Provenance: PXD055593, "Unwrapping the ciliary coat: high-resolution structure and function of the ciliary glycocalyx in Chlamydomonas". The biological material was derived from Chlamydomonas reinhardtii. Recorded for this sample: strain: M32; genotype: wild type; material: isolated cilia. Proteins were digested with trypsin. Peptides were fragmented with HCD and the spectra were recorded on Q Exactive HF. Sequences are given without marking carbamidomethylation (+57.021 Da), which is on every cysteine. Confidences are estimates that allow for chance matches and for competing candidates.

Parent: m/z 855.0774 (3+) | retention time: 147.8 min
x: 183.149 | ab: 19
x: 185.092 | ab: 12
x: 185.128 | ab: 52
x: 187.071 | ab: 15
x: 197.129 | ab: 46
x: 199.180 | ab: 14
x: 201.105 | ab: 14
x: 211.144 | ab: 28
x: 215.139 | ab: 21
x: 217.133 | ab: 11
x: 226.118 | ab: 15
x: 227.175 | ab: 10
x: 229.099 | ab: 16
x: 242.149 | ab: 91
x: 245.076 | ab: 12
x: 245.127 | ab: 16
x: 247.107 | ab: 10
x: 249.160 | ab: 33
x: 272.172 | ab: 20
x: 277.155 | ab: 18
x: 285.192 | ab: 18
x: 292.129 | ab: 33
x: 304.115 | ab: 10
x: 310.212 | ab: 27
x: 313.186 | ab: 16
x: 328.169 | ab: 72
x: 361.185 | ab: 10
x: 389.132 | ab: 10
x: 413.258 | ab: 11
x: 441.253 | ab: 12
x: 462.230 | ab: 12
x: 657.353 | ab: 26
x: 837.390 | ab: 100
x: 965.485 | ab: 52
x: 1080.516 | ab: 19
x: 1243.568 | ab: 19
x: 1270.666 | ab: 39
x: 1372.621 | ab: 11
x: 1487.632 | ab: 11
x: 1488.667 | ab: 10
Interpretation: ALGAYLLTSDADEYDKPFMTGER
Confidence: 99%
Molecular formula: C113H171N27O39S; Calculated monoisotopic mass: 2562.1948 Da; Termini: one end was not made by the enzyme
Peak annotations:
- 185.128: b2+
- 242.149: b3+
- 285.192: a4+
- 292.129: int. GAY
- 304.115: int. TSD
- 313.186: b4+
- 361.185: y3+
- 389.132: int. SDAD
- 462.230: y4+
- 837.390: y7+
- 965.485: y8+
- 1080.516: y9+
- 1243.568: y10+
- 1372.621: y11+
- 1487.632: y12+